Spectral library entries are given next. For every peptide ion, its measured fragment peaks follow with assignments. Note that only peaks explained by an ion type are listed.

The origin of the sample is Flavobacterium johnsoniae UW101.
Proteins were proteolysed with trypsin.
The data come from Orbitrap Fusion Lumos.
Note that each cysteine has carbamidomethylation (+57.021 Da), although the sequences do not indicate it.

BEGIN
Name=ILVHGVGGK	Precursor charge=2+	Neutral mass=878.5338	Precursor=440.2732
mz 110.071 abund 334 imm(H);
mz 129.102 abund 796 y1-H2O;
mz 130.085 abund 267 y1-NH3;
mz 147.112 abund 319 y1;
mz 199.180 abund 824 a2;
mz 227.175 abund 533 b2;
mz 261.155 abund 188 y3;
mz 277.655 abund 620 y6++;
mz 294.156 abund 309 int. VHG;
mz 327.189 abund 280 y7++;
mz 360.224 abund 152 y4;
mz 383.732 abund 214 y8++;
mz 417.245 abund 882 y5;
mz 554.303 abund 999 y6;
mz 653.372 abund 700 y7;
mz 766.456 abund 267 y8
END
Certainty: 0.99

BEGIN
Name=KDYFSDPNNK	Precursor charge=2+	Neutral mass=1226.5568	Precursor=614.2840
mz 120.080 abund 36 imm(F);
mz 129.102 abund 632 y1-H2O;
mz 130.086 abund 46 y1-NH3;
mz 136.075 abund 39 imm(Y);
mz 147.112 abund 97 y1;
mz 212.102 abund 97 int. PN;
mz 226.118 abund 191 b2-H2O;
mz 227.102 abund 74 b2-NH3;
mz 244.128 abund 207 b2;
mz 251.101 abund 27 int. DY-CO;
mz 261.155 abund 173 y2;
mz 279.097 abund 38 int. DY;
mz 283.143 abund 74 int. YF-CO;
mz 311.138 abund 46 int. YF;
mz 326.145 abund 79 int. PNN;
mz 327.129 abund 67 int. DPN;
mz 350.134 abund 21 int. FSD;
mz 358.171 abund 30 y3-NH3;
mz 375.197 abund 72 y3;
mz 389.180 abund 47 b3-H2O;
mz 390.164 abund 49 b3-NH3;
mz 407.191 abund 115 b3;
mz 426.165 abund 21 int. DYF;
mz 454.239 abund 54 y4-H2O;
mz 455.224 abund 149 y4-NH3;
mz 472.250 abund 999 y4;
mz 526.265 abund 23 a4;
mz 554.260 abund 40 b4;
mz 587.278 abund 48 y5;
mz 605.770 abund 53 precursor-NH3++;
mz 623.278 abund 32 b5-H2O;
mz 641.296 abund 24 b5;
mz 674.307 abund 127 y6;
mz 738.307 abund 97 b6-H2O;
mz 739.297 abund 61 b6-NH3;
mz 756.318 abund 431 b6;
mz 821.375 abund 138 y7;
mz 967.413 abund 79 b8;
mz 984.439 abund 192 y8;
mz 1081.453 abund 32 b9;
mz 1082.440 abund 65 y9-NH3;
mz 1099.466 abund 227 y9
END
Certainty: 0.99

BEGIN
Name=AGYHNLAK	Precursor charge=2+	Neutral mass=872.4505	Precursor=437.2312
mz 101.070 abund 119 a2;
mz 110.071 abund 461 imm(H);
mz 129.065 abund 132 b2;
mz 129.102 abund 988 y1-H2O;
mz 130.086 abund 721 y1-NH3;
mz 136.075 abund 999 imm(Y);
mz 147.112 abund 600 y1;
mz 200.139 abund 120 y2-H2O;
mz 218.149 abund 216 y2;
mz 252.108 abund 270 int. HN;
mz 291.671 abund 415 y5++;
mz 299.171 abund 95 int. NLA;
mz 301.129 abund 123 int. YH;
mz 358.151 abund 93 int. GYH;
mz 365.193 abund 213 int. HNL;
mz 373.203 abund 209 y6++;
mz 401.193 abund 82 a4;
mz 401.713 abund 319 y7++;
mz 415.172 abund 70 int. YHN;
mz 429.187 abund 102 b4;
mz 445.276 abund 394 y4;
mz 472.192 abund 113 int. GYHN;
mz 526.208 abund 84 b5-NH3;
mz 543.229 abund 432 b5;
mz 582.334 abund 511 y5;
mz 628.318 abund 240 a6;
mz 639.287 abund 109 b6-NH3;
mz 656.315 abund 227 b6;
mz 727.345 abund 116 b7;
mz 745.397 abund 102 y6;
mz 802.419 abund 91 y7
END
Certainty: 0.99

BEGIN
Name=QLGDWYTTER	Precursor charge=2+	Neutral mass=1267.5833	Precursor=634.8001
mz 136.076 abund 112 imm(Y);
mz 159.092 abund 393 imm(W);
mz 173.056 abund 33 int. GD;
mz 175.119 abund 287 y1;
mz 214.155 abund 392 a2;
mz 224.139 abund 152 b2-H2O;
mz 225.123 abund 184 b2-NH3;
mz 242.150 abund 115 b2;
mz 282.144 abund 44 b3-NH3;
mz 302.113 abund 36 int. DW;
mz 304.161 abund 40 y2;
mz 359.136 abund 45 int. GDW;
mz 396.188 abund 190 b4-H2O;
mz 397.172 abund 141 b4-NH3;
mz 405.209 abund 135 y3;
mz 506.257 abund 610 y4;
mz 583.252 abund 138 b5-NH3;
mz 625.795 abund 460 precursor-H2O++;
mz 651.308 abund 65 y5-H2O;
mz 669.321 abund 827 y5;
mz 837.390 abund 54 y6-H2O;
mz 855.400 abund 747 y6;
mz 970.427 abund 133 y7;
mz 1027.449 abund 999 y8;
mz 1140.536 abund 95 y9
END
Certainty: 0.99